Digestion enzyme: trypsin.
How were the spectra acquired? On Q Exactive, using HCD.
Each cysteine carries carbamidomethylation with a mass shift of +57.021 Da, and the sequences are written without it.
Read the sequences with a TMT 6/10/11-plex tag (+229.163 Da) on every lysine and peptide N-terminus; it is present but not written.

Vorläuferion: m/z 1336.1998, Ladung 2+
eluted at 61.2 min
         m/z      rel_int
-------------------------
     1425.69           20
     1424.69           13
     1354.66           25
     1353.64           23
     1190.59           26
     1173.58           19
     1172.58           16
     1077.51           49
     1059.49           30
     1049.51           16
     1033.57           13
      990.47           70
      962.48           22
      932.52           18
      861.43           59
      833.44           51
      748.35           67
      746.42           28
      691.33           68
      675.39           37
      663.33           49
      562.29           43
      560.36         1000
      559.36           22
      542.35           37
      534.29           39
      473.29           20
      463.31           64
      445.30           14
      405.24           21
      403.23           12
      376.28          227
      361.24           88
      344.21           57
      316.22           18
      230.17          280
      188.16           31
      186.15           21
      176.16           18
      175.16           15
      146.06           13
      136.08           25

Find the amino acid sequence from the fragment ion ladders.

From precursor m/z 1336.1998 and charge 2+, the neutral mass comes to 2670.385 Da.

y series, read from the C-terminus, beginning at water plus a proton (19.018):
y1 376.28: +357.26 = K(+229.16)
y2 463.31: +87.03 = S
y3 560.36: +97.05 = P
y4 675.39: +115.03 = D
y5 746.42: +71.03 = A
y7 932.52: +186.10 = a gap consistent with S + V
y8 1033.57: +101.05 = T
Delta (MH+ - last y): 1637.82 = residues not identified by this step

Stepping through the b ions from the N-terminus, beginning from a proton (1.007):
b1 344.21: +343.20 = N with the terminal +229.16
b 562.29: +218.08 = a gap consistent with A + M(+15.99), or M + S
b 691.33: +129.04 = E
b 748.35: +57.02 = G
b 861.43: +113.08 = L/I
b 990.47: +129.04 = E
b 1077.51: +87.04 = S
b 1190.59: +113.08 = L/I
b 1353.64: +163.05 = Y
b 1424.69: +71.05 = A

b 1424.69 plus y 1033.57 differs from the neutral mass plus two protons by 214.14 = a gap consistent with L/I + T

Putting the steps together: N(218.08 Da)EGLESLYA(214.14 Da)T(186.10 Da)ADPSK. This is not a full sequence. Mass does not tell L from I, so L stands for either.

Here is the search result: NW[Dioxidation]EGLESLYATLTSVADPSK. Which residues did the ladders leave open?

W[Dioxidation] accounts for the 218.08 gap (calc. 218.069).
TL accounts for the 214.14 gap (calc. 214.132).
SV accounts for the 186.10 gap (calc. 186.100).
Total: 2670.379 Da calculated, 2670.385 Da from the precursor.

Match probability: 0.90
Fragment annotation: 136.08: Imm-Y; 230.17: tag ion; 316.22: a1; 344.21: b1; 376.28: y1; 445.30: y2-18; 463.31: y2; 534.29: a2; 542.35: y3-18; 560.36: y3; 562.29: b2; 663.33: a3; 675.39: y4; 691.33: b3; 746.42: y5; 748.35: b4; 833.44: a5; 861.43: b5; 932.52: y7; 962.48: a6; 990.47: b6; 1033.57: y8; 1049.51: a7; 1059.49: b7-18; 1077.51: b7; 1172.58: b8-18; 1173.58: b8-18 iso1; 1190.59: b8; 1353.64: b9; 1354.66: b9 iso1; 1424.69: b10; 1425.69: b10 iso1